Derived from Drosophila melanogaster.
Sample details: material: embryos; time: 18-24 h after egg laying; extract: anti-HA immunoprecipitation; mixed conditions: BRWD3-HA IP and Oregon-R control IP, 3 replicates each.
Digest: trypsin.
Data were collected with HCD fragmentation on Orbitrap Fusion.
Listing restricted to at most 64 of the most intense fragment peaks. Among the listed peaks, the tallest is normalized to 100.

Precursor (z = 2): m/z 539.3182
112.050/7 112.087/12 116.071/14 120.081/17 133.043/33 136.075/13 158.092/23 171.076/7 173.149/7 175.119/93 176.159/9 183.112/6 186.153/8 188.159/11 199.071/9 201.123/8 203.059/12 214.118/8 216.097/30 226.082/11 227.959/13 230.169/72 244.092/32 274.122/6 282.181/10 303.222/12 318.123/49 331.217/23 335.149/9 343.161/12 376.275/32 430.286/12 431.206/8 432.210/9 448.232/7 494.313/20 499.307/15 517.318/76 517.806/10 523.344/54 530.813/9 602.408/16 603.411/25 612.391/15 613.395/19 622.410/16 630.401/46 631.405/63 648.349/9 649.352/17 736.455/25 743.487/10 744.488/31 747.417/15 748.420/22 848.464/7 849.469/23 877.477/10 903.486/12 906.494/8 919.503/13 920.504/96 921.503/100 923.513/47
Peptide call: (tmt)-TVSIIC(cam)R (prob. 0.99)
Chemical formula: C43[13C]4H85N12[15N]O13S
Calculated mass: 1076.6215 Da
Cleavages seen: 6 of 6
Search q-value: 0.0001
Order not shown by the fragments: none
Fragment annotation: y1 at 175.119 | y2 at 335.149 | y3 at 448.232 | y5 at 648.349 | y6 at 747.417 | b1 at 331.217 | b2 at 430.286 | b3 at 517.318 | b4 at 630.401 | b5 at 743.487 | y1-NH3 at 158.092 | y2-NH3 at 318.123 | y3-NH3 at 431.206 | b3-H2O at 499.307 | b4-H2O at 612.391 | a1 at 303.222 | a4 at 602.408 | immonium R-NH3 at 112.087 | immonium C(cam) at 133.043 | tag ion at 230.169